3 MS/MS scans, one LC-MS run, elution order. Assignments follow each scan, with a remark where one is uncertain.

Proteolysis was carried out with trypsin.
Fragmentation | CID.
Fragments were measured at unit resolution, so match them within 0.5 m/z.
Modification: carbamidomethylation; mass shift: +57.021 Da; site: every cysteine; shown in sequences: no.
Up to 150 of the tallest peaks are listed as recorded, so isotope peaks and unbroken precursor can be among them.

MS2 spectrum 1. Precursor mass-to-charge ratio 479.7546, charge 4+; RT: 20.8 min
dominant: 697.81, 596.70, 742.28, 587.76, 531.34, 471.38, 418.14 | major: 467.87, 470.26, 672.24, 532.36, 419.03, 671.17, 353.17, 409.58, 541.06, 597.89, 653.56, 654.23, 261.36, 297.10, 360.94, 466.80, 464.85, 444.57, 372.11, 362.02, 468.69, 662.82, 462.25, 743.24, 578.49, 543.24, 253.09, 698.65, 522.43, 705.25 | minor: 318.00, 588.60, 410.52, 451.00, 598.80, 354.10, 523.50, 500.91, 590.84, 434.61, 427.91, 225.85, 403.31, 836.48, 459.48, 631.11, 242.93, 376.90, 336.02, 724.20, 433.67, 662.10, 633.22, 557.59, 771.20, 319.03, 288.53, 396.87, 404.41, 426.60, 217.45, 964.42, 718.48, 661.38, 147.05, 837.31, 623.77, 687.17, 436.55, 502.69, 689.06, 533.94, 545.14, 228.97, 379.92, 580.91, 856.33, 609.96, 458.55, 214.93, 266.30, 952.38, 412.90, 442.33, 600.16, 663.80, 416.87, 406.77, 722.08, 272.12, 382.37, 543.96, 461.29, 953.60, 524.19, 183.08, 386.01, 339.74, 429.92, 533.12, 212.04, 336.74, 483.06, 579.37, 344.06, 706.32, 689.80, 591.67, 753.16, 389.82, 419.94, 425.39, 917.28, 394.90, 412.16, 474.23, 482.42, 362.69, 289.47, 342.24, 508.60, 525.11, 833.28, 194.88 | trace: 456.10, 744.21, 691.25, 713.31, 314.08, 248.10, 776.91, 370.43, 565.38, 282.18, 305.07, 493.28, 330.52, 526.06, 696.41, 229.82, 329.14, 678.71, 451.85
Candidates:
  KGQHAAEIQ[Deamidated]PLAQSHATK (very likely)
Modified residues: deamidation on Q9
Share of listed intensity explained: 28%
Ions assigned:
* 147.05 = y1
* 248.10 = y2
* 297.10 = b3-NH3 or b6(2+)
* 314.08 = b3
* 418.14 = b8(2+)
* 522.43 = b5 or b10-H2O(2+)
* 531.34 = b10(2+)
* 541.06 = y10(2+)
* 543.24 = y5
* 587.76 = b11(2+)
* 596.70 = y17(3+)
* 671.17 = y6
* 697.81 = y13(2+)
* 742.28 = y7
* 743.24 = y7 isotope
* 964.42 = b9

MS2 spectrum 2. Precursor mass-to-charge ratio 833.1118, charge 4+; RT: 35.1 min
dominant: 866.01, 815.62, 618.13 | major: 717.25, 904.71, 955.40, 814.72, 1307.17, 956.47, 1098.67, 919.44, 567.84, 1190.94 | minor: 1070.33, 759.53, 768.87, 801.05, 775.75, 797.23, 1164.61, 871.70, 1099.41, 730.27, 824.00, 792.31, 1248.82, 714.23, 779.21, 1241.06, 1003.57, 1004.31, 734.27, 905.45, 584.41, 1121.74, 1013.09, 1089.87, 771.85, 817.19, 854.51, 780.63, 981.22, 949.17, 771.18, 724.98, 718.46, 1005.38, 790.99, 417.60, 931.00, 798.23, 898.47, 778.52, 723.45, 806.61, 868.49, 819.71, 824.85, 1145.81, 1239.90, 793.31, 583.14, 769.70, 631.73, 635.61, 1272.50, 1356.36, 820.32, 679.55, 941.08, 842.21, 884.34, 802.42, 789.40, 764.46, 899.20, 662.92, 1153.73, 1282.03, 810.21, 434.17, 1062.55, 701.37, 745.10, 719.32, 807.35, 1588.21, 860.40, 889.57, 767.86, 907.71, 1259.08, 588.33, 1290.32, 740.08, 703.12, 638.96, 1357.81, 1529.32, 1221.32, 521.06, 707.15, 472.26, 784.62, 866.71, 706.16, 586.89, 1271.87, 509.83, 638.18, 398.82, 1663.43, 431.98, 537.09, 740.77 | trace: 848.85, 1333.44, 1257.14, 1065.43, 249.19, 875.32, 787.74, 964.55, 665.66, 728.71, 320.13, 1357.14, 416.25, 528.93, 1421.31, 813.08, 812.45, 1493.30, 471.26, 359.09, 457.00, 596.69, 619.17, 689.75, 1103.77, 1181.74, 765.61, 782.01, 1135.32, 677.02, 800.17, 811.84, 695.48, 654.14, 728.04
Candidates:
  HAEQN[Deamidated]GPVDGQGDNPGSQAAEHGADTAVPSDGDK (toss-up)
  HAEQNGPVDGQGDN[Deamidated]PGSQAAEHGADTAVPSDGDK (long shot)
  HAEQNGPVDGQ[Deamidated]GDNPGSQAAEHGADTAVPSDGDK (long shot)
  HAEQ[Deamidated]NGPVDGQGDNPGSQAAEHGADTAVPSDGDK (long shot)
Localization is not certain.
Ions assigned for the first candidate:
* 416.25 = y4-H2O
* 417.60 = b8(2+)
* 434.17 = y4
* 567.84 = b11(2+)
* 618.13 = y6
* 619.17 = y6 isotope
* 638.18 = b6
* 717.25 = y7
* 759.53 = b15(2+)
* 814.72 = b25(3+)
* 866.01 = y27(3+)
* 889.57 = y9
* 904.71 = b28(3+)
* 931.00 = b19(2+)
* 955.40 = y20(2+)
* 1004.31 = y10
* 1070.33 = y22(2+)
* 1098.67 = y23(2+)
* 1099.41 = b22(2+)
* 1190.94 = y25(2+)
* 1248.82 = y26(2+)
* 1307.17 = b27(2+)

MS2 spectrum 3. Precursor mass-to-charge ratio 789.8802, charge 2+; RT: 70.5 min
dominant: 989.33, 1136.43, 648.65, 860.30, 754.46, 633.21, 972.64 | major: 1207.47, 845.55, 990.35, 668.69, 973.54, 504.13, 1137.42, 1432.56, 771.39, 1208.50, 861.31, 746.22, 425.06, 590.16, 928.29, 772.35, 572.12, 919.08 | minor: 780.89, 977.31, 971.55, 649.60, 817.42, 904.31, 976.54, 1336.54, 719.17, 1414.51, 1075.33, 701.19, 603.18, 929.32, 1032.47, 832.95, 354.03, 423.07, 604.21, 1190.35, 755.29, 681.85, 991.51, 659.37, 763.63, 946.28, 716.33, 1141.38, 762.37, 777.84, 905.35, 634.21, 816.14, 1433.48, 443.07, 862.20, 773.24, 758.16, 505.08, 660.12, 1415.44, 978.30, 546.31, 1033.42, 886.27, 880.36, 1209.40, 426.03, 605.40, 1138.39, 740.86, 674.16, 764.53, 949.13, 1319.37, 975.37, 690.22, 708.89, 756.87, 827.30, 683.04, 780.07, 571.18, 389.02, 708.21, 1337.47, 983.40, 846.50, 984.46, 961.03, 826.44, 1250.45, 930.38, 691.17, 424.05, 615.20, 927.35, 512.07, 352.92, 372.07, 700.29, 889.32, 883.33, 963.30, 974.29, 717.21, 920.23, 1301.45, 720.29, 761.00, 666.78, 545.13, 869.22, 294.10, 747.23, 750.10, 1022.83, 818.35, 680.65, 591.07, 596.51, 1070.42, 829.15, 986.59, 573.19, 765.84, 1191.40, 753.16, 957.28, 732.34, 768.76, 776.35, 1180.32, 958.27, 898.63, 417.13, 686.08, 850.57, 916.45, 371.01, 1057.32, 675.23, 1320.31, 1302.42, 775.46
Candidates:
  ELQ[Deamidated]AFENIEDEIK (near certain)
Modified residues: deamidation on Q3
Share of listed intensity explained: 45%
Ions assigned:
* 354.03 = b3-H2O
* 425.06 = b4-H2O
* 443.07 = b4
* 504.13 = y4
* 505.08 = y4 isotope
* 572.12 = b5-H2O
* 590.16 = b5
* 591.07 = b5 isotope
* 615.20 = y5-H2O
* 633.21 = y5
* 634.21 = y5 isotope
* 668.69 = y11(2+)
* 701.19 = b6-H2O
* 719.17 = b6
* 720.29 = b6 isotope
* 746.22 = y6
* 747.23 = y6 isotope
* 780.89 = parent-H2O(2+)
* 816.14 = b7-NH3
* 860.30 = y7
* 861.31 = y7 isotope
* 928.29 = b8-H2O
* 946.28 = b8
* 989.33 = y8
* 990.35 = y8 isotope
* 1057.32 = b9-H2O
* 1075.33 = b9
* 1136.43 = y9
* 1137.42 = y9 isotope
* 1190.35 = b10
* 1191.40 = b10 isotope
* 1207.47 = y10
* 1208.50 = y10 isotope
* 1301.45 = b11-H2O
* 1319.37 = b11
* 1320.31 = b11 isotope
* 1336.54 = y11
* 1337.47 = y11 isotope
* 1414.51 = b12-H2O
* 1415.44 = b12-H2O isotope
* 1432.56 = b12
* 1433.48 = b12 isotope